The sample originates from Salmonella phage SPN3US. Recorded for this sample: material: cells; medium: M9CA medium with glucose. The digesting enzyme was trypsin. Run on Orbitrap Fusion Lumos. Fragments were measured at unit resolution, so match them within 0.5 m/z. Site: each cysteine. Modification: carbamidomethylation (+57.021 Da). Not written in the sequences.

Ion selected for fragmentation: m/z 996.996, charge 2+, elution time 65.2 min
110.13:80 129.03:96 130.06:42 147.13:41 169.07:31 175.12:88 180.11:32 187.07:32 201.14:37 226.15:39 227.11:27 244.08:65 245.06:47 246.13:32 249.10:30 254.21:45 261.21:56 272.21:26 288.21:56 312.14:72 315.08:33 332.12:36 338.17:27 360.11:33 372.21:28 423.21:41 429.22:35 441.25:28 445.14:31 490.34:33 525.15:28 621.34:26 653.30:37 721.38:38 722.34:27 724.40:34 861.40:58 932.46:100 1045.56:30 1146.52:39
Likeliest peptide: LTDDECLTIAHAVLEHR - almost certain
Monoisotopic mass: 1991.9735 Da | Protein match: Putative HD domain protein (SPN3US_0251, G5DEZ4) | Species: Salmonella phage
Matched peaks:
| m/z | ion |
|---|---|
| 932.46 | y8 |
| 175.12 | y1 |
| 110.13 | immonium H |
| 312.14 | y2 |
| 861.40 | y7 |
| 1146.52 | y10 |
| 653.30 | y5 |
| 724.40 | y6 |
| 187.07 | a2 |
| 445.14 | b4 |
| 1045.56 | y9 |
| 441.25 | y3 |
| 621.34 | y11-18(2+) |